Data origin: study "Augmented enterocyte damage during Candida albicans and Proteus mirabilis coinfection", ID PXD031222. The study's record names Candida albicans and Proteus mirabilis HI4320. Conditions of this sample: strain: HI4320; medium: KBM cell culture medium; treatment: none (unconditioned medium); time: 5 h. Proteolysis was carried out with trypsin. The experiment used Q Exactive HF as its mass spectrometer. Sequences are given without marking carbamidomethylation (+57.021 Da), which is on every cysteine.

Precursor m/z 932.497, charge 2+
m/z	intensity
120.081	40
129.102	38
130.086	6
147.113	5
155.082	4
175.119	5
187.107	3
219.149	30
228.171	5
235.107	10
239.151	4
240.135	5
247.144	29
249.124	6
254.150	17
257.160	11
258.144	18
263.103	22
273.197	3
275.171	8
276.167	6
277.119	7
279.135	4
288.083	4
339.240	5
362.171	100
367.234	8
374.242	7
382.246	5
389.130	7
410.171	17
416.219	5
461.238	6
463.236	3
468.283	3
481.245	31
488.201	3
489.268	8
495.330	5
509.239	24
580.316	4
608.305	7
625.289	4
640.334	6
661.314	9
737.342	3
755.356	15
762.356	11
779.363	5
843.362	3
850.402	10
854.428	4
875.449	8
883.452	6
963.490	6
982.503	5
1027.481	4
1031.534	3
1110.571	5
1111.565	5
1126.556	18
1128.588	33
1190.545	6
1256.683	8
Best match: VFDFVKPGVITGDDVQK 99%
Chemical formula: C86H134N20O26 | Calculated monoisotopic mass: 1862.9778 Da | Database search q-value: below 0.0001 | Protein: Fructose-bisphosphate aldolase (fbaA, B4EUH9) | Taxon: Proteus mirabilis
Annotated peaks:
m/z 120.08: immonium F
m/z 129.10: y1-H2O
m/z 130.09: y1-NH3
m/z 147.11: y1
m/z 155.08: internal PG
m/z 219.15: a2
m/z 228.17: internal VK
m/z 235.11: internal FD-CO
m/z 247.14: b2
m/z 254.15: internal PGV
m/z 257.16: y2-H2O
m/z 258.14: y2-NH3
m/z 263.10: internal FD
m/z 275.17: y2
m/z 288.08: internal GDD
m/z 362.17: b3
m/z 367.23: internal PGVI
m/z 374.24: y3
m/z 382.25: internal VKPG
m/z 389.13: internal TGDD
m/z 410.17: internal FDF
m/z 468.28: internal PGVIT
m/z 481.25: a4
m/z 489.27: y4
m/z 509.24: b4
m/z 580.32: a5
m/z 608.31: b5
m/z 661.31: y6
m/z 762.36: y7
m/z 875.45: y8
m/z 1031.53: y10
m/z 1110.57: y11-H2O
m/z 1111.57: y11-NH3
m/z 1128.59: y11
m/z 1256.68: y12